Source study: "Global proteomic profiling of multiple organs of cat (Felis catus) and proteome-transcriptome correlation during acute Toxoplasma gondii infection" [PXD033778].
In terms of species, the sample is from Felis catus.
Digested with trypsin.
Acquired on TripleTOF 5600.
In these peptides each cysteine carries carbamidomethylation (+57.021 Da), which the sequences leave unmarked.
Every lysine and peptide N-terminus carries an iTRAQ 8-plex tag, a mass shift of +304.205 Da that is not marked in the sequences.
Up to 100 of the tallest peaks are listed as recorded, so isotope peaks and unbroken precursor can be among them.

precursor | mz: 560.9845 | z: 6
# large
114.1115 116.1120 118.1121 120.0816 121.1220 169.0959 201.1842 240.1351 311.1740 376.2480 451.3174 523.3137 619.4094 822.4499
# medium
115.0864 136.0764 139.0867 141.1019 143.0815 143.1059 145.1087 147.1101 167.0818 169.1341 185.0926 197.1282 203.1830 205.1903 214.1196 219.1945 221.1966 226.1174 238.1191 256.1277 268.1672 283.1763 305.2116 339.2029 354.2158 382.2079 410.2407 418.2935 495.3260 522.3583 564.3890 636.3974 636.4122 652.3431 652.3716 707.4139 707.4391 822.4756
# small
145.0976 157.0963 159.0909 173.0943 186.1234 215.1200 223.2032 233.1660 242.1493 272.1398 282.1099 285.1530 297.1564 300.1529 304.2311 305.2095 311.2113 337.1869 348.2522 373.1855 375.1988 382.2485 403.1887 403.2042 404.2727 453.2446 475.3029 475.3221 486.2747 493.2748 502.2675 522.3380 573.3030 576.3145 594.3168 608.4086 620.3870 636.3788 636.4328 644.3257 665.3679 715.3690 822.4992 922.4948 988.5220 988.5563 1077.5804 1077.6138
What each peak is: 451.3174 y1; 522.3583 y2; 619.4094 y3; 376.2480 b1; 523.3137 b2; 636.3974 b3; 707.4391 b4; 822.4756 b5; 1077.5804 b8; 988.5563 b7-H2O; 348.2522 a1; 495.3260 a2; 608.4086 a3; 214.1196 internal AAA; 238.1191 internal PSA-H2O; 240.1351 internal AAP; 242.1493 internal VAA; 256.1277 internal PSA; 268.1672 internal APV; 285.1530 internal AAAA; 300.1529 internal LAD; 339.2029 internal AAPV; 382.2079 internal PAAAA; 410.2407 internal PVAAA; 453.2446 internal PAAAAA; 502.2675 internal PSAFV; 573.3030 internal PSAFVA; 305.2116 cleaved tag; 114.1115 reporter; 116.1120 reporter; 118.1121 reporter; 121.1220 reporter
Candidate: AFLADPSAFVAAAPVAAATTAAPAAAAAPAK
How sure: 90%
Theoretical neutral mass: 3359.8703 Da; Mass error: -2.1 ppm; Bonds covered: 9 of 30; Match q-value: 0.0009; Organism: Felis catus